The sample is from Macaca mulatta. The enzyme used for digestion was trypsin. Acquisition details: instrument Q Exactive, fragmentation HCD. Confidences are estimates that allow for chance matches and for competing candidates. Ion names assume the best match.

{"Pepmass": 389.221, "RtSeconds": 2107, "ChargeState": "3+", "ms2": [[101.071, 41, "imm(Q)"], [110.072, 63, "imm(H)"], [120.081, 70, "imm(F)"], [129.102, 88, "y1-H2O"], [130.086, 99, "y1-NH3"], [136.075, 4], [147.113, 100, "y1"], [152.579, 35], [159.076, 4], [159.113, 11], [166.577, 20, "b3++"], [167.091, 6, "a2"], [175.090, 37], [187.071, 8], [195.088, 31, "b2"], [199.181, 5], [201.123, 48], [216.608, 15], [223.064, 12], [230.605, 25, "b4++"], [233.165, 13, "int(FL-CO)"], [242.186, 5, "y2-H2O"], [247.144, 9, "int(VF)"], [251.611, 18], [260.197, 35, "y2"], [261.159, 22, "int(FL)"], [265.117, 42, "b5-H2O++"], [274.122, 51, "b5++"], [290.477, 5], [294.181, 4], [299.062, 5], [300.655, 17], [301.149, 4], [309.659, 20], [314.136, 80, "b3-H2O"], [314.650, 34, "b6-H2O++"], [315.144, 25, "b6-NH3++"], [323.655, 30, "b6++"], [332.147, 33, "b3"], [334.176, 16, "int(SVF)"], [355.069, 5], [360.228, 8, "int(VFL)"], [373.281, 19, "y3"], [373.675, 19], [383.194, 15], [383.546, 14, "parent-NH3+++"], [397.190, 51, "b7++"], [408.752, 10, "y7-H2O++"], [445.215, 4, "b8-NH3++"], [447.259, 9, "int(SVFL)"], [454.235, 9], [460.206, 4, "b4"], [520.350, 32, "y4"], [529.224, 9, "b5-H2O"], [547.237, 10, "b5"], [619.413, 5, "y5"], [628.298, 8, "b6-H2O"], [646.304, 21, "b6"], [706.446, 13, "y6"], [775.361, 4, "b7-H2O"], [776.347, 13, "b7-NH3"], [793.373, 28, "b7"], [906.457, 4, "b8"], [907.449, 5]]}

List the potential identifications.
HGHQSVFLIK - 0.99